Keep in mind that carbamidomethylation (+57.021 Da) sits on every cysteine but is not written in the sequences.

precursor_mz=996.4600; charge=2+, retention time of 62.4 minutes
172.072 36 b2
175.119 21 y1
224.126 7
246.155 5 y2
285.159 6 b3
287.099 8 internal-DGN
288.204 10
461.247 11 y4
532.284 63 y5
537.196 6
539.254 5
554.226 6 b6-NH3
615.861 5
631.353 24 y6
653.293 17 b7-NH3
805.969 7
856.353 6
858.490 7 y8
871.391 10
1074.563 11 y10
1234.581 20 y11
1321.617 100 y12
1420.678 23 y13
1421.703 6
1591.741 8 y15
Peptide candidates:
  GNIDGNVSCSENLVANTAR with an M+1 precursor 60%
  GNIDGN[Deamidated]VSCSENLVANTAR 30%
Either deamidation, or the instrument picked a heavier isotope.
Protein match: PHD finger protein 3 (PHF3, Q92576)
Taxon: Homo sapiens
Measured neutral mass: 1990.905 Da (M+1 peak)

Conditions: The sample was taken from Homo sapiens. Enzyme used for proteolysis: trypsin. Fragmentation was done with HCD.